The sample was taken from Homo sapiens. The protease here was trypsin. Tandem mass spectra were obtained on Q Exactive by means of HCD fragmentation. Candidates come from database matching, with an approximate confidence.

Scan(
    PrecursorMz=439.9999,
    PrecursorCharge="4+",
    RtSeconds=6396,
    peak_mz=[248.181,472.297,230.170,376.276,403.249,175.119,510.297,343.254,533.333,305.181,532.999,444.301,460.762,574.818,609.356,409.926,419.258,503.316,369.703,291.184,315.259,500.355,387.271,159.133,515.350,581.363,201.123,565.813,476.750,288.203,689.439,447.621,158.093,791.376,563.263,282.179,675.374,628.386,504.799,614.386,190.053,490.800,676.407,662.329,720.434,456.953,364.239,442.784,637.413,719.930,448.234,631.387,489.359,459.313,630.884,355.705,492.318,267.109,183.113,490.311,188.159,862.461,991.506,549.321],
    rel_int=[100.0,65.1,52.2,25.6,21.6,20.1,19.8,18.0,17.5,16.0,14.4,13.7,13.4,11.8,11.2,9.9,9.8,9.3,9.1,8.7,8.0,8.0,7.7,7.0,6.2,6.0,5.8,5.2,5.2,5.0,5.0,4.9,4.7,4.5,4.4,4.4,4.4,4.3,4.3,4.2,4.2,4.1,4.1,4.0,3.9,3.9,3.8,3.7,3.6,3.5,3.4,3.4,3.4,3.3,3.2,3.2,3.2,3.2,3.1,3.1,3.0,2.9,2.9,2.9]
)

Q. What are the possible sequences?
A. (+229.16)-LEHEVDLC(+57.02)RK(+229.16), probability 99%

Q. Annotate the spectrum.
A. 376.276: y1; 403.249: y4²⁺; 460.762: y5²⁺; 510.297: y6²⁺; 574.818: y7²⁺; 343.254: b1; 472.297: b2; 609.356: b3; 305.181: b3²⁺; 369.703: b4²⁺; 476.750: b6²⁺; 515.350: y2-NH3; 675.374: y3-NH3; 565.813: y7-H2O²⁺; 315.259: a1; 444.301: a2; 581.363: a3; 230.170: whole tag

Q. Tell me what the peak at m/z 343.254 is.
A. The ion b1 gives the peak at m/z 343.254; it corresponds to the first residue (L), charge 1+.

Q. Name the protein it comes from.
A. E3 ubiquitin-protein ligase HUWE1 (HUWE1, Q7Z6Z7), residues 460 to 469.

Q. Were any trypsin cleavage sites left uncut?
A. Cleavage was missed after R9, for a total of 1.